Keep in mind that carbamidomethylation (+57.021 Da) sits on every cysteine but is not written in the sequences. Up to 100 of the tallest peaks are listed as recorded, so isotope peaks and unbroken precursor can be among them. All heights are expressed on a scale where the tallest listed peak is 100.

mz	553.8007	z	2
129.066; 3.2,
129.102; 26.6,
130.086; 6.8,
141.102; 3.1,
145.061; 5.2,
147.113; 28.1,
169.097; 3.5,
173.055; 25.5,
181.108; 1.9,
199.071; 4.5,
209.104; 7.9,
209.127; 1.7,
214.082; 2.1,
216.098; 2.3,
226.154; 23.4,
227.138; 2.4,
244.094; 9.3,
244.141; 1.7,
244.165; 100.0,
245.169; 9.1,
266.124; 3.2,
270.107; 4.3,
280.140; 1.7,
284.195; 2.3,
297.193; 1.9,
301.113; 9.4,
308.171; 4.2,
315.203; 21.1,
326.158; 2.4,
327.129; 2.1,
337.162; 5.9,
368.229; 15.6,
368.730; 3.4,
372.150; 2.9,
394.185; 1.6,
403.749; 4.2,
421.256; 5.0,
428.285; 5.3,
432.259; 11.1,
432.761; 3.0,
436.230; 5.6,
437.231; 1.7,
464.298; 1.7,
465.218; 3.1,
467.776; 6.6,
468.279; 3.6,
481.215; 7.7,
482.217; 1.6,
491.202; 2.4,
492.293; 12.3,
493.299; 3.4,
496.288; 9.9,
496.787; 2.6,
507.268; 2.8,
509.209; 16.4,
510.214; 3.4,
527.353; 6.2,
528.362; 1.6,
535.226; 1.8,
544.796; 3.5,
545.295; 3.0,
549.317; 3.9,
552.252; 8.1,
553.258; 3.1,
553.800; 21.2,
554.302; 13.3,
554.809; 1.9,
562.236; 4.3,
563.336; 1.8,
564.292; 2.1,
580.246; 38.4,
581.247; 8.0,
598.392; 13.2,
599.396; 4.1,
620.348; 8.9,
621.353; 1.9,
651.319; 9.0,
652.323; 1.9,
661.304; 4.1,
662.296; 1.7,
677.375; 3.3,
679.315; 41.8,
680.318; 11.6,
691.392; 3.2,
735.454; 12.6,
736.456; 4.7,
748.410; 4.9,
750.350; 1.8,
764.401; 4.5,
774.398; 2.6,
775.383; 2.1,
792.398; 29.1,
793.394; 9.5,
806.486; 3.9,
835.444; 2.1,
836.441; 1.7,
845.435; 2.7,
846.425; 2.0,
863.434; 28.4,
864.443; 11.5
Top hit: DGAGAHAVIAPK, probability 99%
Molecular formula: C48H79N15O15
Calculated monoisotopic mass: 1105.5880 Da
Precursor error: -1.0 ppm
Cleavages seen: 11 of 11
Cleavage: one end was not made by the enzyme
Assigned peaks:
244.165: y2
679.315: b8
580.246: b7
792.398: b9
863.434: b10
147.113: y1
129.102: y1-H2O
173.055: b2
226.154: y2-H2O
553.800: p++
315.203: y3
509.209: b6
368.229: y7++
554.302: p++ iso1
598.392: y6
735.454: y7
680.318: b8 iso1
864.443: b10 iso1
432.259: y9++
496.288: y11++
793.394: b9 iso1
301.113: b4
244.094: b3
245.169: y2 iso1
651.319: a8
552.252: a7
581.247: b7 iso1
209.104: int. AH
481.215: a6
130.086: y1-NH3
467.776: y10++
527.353: y5
337.162: int. AGAH
428.285: y4
145.061: a2
421.256: int. HAVI
736.456: y7 iso1
764.401: a9
562.236: b7-H2O
403.749: y8++
308.171: int. HAV
599.396: y6 iso1
661.304: b8-H2O
806.486: y8
468.279: y10++ iso1
169.097: int. AP
544.796: p-H2O++
368.730: y7++ iso1
510.214: b6 iso1
266.124: int. GAH
129.066: int. GA
141.102: int. AP-CO
553.258: a7 iso1
545.295: p-H2O++ iso1
432.761: y9++ iso1
372.150: b5
496.787: y11++ iso1
227.138: y2-NH3
491.202: b6-H2O
216.098: a3
284.195: int. AVI
835.444: a10
554.809: p++ iso2
652.323: a8 iso1
181.108: int. AH-CO
297.193: y3-H2O
836.441: a10 iso1
280.140: int. AHA
482.217: a6 iso1

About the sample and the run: The sample originates from Cupriavidus metallidurans CH34. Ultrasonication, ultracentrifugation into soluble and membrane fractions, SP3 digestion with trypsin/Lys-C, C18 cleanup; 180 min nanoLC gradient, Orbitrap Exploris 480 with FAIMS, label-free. Experimental condition: medium: Tris-buffered mineral salt medium with sodium gluconate. The peptides result from digestion with trypsin. MS2 spectra: HCD, acquired on Orbitrap Exploris 480.